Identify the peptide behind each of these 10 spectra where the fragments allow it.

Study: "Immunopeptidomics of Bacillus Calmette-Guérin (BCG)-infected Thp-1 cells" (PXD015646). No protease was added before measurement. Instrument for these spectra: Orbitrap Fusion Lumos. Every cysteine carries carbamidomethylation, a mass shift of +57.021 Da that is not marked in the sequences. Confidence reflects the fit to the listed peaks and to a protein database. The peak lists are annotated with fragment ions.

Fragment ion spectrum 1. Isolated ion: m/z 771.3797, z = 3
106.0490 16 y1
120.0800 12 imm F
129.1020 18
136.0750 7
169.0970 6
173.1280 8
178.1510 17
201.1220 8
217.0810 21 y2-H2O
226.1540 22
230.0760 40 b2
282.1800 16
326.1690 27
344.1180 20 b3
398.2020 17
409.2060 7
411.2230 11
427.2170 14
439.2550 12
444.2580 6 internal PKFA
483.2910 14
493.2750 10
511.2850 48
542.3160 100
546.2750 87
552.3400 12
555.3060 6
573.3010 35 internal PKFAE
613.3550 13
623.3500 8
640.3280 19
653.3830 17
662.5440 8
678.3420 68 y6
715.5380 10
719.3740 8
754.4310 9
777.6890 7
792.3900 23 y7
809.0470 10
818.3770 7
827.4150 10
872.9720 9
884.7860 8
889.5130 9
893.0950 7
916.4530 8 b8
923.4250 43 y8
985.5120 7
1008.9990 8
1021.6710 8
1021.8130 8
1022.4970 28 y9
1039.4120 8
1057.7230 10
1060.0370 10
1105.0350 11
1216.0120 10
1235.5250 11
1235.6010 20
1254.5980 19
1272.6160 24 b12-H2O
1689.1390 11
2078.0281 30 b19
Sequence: NDNPLFKSATTTVMNPKFAES
Estimated confidence: very likely

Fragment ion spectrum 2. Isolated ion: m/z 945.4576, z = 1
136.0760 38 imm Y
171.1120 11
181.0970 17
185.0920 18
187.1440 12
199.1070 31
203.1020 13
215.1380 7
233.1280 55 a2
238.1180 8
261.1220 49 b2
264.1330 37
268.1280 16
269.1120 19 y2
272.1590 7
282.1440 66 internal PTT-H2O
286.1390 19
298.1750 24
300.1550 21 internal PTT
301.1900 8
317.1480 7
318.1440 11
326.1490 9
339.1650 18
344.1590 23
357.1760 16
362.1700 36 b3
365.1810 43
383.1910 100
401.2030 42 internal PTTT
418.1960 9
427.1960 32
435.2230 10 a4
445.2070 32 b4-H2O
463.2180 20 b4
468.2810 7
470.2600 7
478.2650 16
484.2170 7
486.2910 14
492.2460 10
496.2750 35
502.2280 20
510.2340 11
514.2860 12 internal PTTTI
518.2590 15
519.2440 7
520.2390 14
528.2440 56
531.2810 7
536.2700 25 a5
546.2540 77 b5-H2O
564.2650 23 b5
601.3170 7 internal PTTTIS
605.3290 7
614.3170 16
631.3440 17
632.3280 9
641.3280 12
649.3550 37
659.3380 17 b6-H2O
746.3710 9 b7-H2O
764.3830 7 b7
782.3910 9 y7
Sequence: YPTTTISY
Estimated confidence: near certain

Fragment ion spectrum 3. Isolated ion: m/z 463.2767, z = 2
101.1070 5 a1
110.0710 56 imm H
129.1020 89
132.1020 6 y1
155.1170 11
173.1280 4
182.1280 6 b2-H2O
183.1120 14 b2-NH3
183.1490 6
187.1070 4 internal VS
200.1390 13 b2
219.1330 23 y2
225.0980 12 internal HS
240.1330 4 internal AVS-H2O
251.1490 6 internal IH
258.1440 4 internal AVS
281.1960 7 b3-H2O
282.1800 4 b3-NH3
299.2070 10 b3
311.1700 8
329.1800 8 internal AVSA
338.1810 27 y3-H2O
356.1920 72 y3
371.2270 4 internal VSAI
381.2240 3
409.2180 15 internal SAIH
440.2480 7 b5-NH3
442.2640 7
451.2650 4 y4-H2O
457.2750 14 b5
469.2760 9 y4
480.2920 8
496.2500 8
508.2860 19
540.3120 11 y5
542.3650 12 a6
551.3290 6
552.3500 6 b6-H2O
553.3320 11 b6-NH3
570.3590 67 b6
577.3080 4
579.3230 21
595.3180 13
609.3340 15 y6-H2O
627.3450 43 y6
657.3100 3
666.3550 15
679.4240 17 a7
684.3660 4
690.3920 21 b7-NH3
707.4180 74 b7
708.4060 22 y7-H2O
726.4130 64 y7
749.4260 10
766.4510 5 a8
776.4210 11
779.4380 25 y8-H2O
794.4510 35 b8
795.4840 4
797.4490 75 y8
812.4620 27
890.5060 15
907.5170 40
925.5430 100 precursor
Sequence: KAVSAIHSL
Estimated confidence: near certain

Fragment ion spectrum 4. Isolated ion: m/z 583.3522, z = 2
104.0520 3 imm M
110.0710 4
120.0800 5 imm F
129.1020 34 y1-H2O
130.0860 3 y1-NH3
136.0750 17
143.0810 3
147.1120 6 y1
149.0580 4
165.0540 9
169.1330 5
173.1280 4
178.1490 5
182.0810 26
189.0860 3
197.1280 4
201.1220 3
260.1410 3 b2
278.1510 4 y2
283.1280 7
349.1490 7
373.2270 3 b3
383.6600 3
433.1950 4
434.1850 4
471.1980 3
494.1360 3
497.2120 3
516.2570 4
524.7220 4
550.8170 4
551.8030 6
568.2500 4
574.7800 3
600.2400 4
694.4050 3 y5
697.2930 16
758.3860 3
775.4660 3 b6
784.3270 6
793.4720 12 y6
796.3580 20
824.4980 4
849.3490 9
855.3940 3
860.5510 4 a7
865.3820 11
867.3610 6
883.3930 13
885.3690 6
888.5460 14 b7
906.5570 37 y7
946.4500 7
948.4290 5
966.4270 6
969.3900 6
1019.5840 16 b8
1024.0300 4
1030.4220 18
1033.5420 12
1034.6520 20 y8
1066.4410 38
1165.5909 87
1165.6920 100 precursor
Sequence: MKLVRFLMK
Estimated confidence: near certain

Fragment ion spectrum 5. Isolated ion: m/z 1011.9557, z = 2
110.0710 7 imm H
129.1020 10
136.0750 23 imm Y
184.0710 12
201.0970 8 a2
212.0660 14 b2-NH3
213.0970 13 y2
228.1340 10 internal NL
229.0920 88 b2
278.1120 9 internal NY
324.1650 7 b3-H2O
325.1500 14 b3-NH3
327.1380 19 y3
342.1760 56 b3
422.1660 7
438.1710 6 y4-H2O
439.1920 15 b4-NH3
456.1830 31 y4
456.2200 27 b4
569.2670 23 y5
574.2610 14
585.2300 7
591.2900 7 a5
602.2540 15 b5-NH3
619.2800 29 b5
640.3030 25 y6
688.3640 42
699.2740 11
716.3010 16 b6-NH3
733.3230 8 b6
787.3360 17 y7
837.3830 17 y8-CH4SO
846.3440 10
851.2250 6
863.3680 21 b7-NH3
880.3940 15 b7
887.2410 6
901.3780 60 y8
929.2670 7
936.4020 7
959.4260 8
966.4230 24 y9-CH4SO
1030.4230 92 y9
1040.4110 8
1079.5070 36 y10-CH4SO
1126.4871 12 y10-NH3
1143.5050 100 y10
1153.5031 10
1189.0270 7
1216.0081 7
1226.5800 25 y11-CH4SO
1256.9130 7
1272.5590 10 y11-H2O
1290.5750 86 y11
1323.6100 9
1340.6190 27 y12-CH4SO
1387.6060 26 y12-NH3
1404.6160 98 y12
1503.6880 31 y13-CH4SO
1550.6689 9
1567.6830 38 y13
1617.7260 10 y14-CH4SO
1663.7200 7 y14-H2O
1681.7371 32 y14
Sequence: NNLNYNFLENM(ox)ALENHG
Estimated confidence: near certain

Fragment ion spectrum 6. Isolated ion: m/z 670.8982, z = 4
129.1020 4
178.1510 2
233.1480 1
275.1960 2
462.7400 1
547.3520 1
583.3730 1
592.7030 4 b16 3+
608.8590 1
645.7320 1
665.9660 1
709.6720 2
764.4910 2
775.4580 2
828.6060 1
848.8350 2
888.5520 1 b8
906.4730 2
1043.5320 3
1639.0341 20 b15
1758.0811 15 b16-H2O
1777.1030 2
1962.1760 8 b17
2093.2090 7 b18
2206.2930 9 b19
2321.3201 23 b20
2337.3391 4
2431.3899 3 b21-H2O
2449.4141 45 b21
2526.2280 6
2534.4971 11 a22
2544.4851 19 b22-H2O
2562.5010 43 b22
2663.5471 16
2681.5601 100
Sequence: ARGPKKHLKRVAAPKHWMLDKLT-(amid)
Estimated confidence: very likely

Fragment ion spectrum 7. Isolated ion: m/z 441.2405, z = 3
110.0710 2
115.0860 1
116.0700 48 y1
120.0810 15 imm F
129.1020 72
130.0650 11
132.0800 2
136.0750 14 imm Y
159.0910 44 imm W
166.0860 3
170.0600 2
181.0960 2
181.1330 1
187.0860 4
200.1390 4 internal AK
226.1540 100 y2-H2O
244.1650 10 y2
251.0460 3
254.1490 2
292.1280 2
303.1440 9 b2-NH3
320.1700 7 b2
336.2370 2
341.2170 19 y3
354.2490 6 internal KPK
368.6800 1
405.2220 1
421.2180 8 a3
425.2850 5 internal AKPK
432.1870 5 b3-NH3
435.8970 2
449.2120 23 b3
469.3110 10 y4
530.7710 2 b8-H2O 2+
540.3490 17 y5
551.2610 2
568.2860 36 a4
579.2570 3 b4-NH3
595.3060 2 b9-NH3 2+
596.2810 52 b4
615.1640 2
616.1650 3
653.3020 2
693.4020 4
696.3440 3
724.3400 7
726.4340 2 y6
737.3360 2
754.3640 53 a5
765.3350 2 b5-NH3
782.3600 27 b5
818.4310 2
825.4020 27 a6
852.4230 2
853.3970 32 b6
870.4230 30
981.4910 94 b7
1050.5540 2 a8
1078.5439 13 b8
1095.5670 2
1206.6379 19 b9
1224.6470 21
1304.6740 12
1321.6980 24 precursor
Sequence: YREFWAKPKP
Estimated confidence: near certain

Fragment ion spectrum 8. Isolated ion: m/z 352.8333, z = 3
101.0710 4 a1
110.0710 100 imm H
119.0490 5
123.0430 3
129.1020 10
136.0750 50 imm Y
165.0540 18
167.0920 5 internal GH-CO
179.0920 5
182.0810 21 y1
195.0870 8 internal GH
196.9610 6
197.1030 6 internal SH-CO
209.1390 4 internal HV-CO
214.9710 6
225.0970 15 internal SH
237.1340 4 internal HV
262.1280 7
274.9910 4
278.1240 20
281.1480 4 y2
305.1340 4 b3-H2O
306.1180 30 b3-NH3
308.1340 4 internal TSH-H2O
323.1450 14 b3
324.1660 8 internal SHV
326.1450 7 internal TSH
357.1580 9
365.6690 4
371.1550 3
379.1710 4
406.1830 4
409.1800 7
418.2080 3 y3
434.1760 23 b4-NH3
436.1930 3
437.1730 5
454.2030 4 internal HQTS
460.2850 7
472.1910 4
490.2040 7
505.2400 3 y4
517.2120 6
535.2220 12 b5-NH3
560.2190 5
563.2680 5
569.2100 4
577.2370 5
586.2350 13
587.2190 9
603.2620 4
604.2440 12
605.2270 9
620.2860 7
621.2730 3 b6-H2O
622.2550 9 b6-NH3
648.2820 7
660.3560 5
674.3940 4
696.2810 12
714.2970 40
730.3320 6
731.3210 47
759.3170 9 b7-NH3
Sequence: QGHQTSHVY
Estimated confidence: near certain

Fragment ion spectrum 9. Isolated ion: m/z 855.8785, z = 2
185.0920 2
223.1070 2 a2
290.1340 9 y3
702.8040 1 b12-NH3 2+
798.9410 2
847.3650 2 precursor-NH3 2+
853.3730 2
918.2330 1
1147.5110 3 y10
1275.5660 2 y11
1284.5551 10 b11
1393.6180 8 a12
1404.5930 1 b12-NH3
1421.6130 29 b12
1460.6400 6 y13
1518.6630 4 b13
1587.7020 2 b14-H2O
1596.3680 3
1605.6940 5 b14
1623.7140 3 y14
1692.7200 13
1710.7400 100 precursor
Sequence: SYGQQSSFRQDHPSS
Estimated confidence: near certain

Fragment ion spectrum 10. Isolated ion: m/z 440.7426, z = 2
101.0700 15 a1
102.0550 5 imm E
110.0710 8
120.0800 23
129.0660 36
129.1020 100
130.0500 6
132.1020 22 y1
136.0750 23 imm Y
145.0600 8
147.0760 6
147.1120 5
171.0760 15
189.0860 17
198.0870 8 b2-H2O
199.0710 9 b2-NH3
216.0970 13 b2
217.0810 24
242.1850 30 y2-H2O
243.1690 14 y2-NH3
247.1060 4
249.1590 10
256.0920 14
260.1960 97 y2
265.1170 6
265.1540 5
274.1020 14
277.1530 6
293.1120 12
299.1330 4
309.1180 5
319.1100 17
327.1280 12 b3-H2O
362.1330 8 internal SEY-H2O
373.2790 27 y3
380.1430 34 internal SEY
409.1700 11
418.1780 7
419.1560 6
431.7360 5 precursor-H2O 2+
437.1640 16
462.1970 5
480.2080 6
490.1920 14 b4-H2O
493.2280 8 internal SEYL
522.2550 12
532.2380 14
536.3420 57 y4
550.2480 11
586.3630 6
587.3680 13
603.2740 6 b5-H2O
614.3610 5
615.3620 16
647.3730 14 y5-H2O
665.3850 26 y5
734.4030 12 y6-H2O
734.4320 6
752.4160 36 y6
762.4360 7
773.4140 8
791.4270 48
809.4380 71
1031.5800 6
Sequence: QSEYLKI
Estimated confidence: toss-up
Close rivals: AGSEYLKL [long shot]